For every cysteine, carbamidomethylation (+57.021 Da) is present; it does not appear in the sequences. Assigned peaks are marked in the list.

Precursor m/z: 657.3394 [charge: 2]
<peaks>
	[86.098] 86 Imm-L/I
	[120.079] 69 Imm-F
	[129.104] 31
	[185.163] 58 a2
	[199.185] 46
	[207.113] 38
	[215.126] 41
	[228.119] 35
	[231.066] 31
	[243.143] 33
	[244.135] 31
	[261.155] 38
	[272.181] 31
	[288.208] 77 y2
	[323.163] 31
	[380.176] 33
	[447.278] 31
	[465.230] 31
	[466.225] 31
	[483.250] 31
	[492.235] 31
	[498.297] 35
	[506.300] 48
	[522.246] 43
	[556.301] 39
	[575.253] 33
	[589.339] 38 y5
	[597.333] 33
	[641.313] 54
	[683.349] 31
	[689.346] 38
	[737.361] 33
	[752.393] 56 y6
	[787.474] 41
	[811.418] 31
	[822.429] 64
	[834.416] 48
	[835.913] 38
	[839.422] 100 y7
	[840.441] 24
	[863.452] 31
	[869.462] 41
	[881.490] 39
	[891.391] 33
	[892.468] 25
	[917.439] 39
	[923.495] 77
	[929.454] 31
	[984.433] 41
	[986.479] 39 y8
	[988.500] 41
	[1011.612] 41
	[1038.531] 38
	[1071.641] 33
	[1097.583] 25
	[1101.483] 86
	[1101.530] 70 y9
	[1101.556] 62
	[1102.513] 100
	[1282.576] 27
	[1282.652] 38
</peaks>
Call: IVDFSYSVDLR 99%
Modifications: none; Formula: C60H92N14O19; Cleavages seen: 6 of 10; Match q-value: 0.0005; From protein: Mitotic checkpoint serine/threonine-protein kinase BUB1 beta (BUB1B, O60566); Position in protein: 909-919; Species: Homo sapiens

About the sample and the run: Sample from Homo sapiens. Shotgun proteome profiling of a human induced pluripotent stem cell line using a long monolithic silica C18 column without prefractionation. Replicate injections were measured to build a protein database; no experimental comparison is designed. The sample: material: induced pluripotent stem cells; strain: 32R1-P32. Proteins were cut into peptides with trypsin. Recorded on TripleTOF 5600.